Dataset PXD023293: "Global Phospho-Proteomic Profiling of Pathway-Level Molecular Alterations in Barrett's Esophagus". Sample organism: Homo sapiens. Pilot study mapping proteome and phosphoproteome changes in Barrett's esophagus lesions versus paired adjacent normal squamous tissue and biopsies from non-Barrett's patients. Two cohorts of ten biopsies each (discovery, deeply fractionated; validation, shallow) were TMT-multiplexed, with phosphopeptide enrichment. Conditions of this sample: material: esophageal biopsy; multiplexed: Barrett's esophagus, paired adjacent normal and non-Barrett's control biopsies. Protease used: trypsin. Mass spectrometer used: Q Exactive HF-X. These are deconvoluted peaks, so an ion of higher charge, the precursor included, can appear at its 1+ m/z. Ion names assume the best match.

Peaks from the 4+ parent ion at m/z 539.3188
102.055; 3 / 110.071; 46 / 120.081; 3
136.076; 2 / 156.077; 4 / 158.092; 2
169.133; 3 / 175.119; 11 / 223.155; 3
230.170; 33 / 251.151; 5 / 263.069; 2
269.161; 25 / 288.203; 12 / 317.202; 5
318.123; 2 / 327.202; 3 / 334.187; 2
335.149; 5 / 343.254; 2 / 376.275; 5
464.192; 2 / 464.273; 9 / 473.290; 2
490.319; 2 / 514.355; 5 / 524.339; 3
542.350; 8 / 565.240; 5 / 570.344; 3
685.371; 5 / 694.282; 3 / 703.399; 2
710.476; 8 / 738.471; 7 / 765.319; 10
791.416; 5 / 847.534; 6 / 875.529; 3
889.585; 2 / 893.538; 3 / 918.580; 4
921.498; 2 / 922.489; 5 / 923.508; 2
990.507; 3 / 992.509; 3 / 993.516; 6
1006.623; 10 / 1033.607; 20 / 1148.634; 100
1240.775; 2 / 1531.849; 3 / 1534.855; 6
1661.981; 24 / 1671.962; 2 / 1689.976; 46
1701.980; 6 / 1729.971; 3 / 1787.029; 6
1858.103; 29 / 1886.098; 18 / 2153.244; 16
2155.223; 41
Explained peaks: y2 +HL = 269.16, y7 = 1006.62, b1 +(+229.16)-S = 317.20, b2 +F = 464.27, b4 +PK(+229.16) = 918.58, b5 +D = 1033.61, b6 +D = 1148.63, b9 +PSK(+229.16) = 1689.98, b10 +P = 1787.03, b11 +V = 1886.10, y2-H2O = 251.15, b9-H2O = 1671.96, a9 = 1661.98, a11 = 1858.10, int PVH = 334.19, int K(+229.16)D = 473.29, int PSK(+229.16)-H2O = 524.34, int PSK(+229.16) = 542.35, int PK(+229.16)D = 570.34, int PK(+229.16)DD = 685.37, int PSK(+229.16)PV = 738.47, int PSK(+229.16)PVH = 875.53, H immonium = 110.07, F immonium = 120.08, intact tag = 230.17
Sequences that fit: {"(+229.16)-SFPK(+229.16)DDPSK(+229.16)PVHL": 0.99}
Modified residues: a TMT 6/10/11-plex tag on the N-terminus, a TMT 6/10/11-plex tag on K4 and a TMT 6/10/11-plex tag on K9; Chemical formula: C91[13C]12H163N20[15N]3O26; Calculated mass: 2153.2453 Da; Mass error: +0.4 ppm; Backbone bonds with an ion: 8 of 12; Protein: Large ribosomal subunit protein uL3 (RPL3, P39023); Species: Homo sapiens; Neutral mass: 2153.246 Da; Termini: one end was not made by the enzyme